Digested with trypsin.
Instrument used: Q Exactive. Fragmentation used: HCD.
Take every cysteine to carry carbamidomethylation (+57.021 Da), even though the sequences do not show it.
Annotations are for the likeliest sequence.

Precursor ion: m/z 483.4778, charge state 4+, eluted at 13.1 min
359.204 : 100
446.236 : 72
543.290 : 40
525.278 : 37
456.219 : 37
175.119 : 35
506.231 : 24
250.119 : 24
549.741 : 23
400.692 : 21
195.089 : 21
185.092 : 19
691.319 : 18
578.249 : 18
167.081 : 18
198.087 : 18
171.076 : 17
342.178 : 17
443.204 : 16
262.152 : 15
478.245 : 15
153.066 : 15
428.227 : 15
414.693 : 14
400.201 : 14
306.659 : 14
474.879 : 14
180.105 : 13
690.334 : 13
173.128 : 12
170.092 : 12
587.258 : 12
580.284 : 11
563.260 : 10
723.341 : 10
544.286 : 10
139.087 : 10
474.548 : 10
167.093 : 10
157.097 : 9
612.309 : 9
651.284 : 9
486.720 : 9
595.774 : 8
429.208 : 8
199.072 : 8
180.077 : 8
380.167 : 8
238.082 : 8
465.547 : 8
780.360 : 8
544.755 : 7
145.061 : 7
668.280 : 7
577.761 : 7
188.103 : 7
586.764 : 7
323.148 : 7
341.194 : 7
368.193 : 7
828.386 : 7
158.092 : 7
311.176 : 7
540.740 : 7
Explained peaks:
145.061: GS internal
157.097: SP-28 internal
158.092: y1-17
167.081: SP-18 internal
167.093: GH-28 internal
171.076: a2
175.119: y1
180.105: y3^2+
185.092: SP internal
195.089: GH internal
199.072: b2
262.152: y2
306.659: y6-18^2+
323.148: HGQ internal
341.194: y3-18
342.178: y3-17
359.204: y3
380.167: GHGQ internal
414.693: b8^2+
428.227: y4-18
429.208: y4-17
443.204: b9^2+
446.236: y4
478.245: a5
486.720: b10^2+
506.231: b5
525.278: y5-18
543.290: y5
549.741: b12-18^2+
563.260: b6
578.249: b13-18^2+
587.258: b13^2+
612.309: y6-18
651.284: b14^2+
691.319: b7
828.386: b8
Candidates, best first:
- (-17.03)-QSLGHGQHGSGSGQSPSPSR | high, 90%
Chemical formula: C77H119N29O30
Monoisotopic mass: 1929.8678 Da
Precursor mass error: +7.4 ppm
Bond coverage: 14 of 19
Source protein: Hornerin (HRNR, Q86YZ3)
Taxon: Homo sapiens
Neutral mass: 1929.882 Da
Order not shown by the fragments: Q1-S2, L3-H5, G11-G13